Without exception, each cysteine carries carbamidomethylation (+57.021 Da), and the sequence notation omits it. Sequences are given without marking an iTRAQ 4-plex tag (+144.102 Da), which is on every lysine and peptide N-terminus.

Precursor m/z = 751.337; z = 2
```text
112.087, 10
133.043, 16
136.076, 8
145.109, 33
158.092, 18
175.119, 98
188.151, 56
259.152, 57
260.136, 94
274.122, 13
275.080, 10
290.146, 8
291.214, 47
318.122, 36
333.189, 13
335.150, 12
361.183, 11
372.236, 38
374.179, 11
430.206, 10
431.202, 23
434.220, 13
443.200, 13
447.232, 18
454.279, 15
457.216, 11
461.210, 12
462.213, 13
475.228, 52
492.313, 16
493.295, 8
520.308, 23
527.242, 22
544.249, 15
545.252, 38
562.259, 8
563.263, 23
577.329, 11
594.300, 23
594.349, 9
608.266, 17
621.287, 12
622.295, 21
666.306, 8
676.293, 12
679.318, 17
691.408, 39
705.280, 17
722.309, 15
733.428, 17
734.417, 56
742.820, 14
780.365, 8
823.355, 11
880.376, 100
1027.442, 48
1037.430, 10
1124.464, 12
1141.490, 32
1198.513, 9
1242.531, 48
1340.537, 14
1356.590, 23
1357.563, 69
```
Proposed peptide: DTNFGTNCICR
Confidence in the match: high
Elemental formula: C57[13C]3H96N19[15N]O21S2; Bond coverage: 9 of 10; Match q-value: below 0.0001; Organism: Mus musculus
Peak identities:
175.119,y1
335.150,y2
608.266,y4
722.309,y5
823.355,y6
880.376,y7
1027.442,y8
1141.490,y9
1242.531,y10
260.136,b1
361.183,b2
475.228,b3
622.295,b4
679.318,b5
780.365,b6
158.092,y1-NH3
318.122,y2-NH3
431.202,y3-NH3
705.280,y5-NH3
1124.464,y9-NH3
457.216,b3-H2O
333.189,a2
447.232,a3
594.300,a4
742.820,parent-NH3 2+
274.122,internal-CI
275.080,internal-NC
112.087,imm. R-NH3
133.043,imm. C(cam)
145.109,tag ion

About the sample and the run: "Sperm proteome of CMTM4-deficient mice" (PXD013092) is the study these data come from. Biological source: Mus musculus. The sample: material: sperm; itraq mix: Cmtm4 knockout and wild type. The proteins had been digested by trypsin. Note that the instrument was Q Exactive.